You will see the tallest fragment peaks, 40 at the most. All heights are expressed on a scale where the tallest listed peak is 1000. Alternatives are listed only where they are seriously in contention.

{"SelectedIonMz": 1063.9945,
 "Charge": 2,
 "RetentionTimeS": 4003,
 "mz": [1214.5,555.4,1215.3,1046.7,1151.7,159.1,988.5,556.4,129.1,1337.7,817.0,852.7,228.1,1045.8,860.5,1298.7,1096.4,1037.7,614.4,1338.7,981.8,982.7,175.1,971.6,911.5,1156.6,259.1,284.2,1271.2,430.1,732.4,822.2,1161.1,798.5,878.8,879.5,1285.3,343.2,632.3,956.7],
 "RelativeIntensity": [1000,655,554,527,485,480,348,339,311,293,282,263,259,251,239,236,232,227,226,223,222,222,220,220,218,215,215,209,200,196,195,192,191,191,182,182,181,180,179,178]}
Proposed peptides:
1. VQDSTMQWYQQLQDASAK (99%)
Modifications: none
Precursor mass error: +0.3 ppm
Explained intensity: 30%
Cleavages seen: 8 of 17
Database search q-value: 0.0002
Protein: mRNA export factor GLE1 (Gle1, Q8R322)
Protein's organism: Mus musculus
Fragment ions: y1-H2O at 129.1, imm. W at 159.1, b2 at 228.1, b3 at 343.2, b4 at 430.1, y7 at 732.4, y8 at 860.5, y9-NH3 at 971.6, y9 at 988.5, y10 at 1151.7, y11 at 1337.7, y11 isotope at 1338.7

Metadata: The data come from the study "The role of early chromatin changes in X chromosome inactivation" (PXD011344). Organism(s): Mus musculus. Sample conditions: strain: TX1072 female embryonic stem cell line or derived clone; material: embryonic stem cell nuclear extract; extract: anti-FLAG immunoprecipitation, on-bead digest. Enzymatic digestion was performed using trypsin. Instrument: Orbitrap Fusion; fragmentation: HCD. Expect fragment mass errors of up to 0.5 m/z.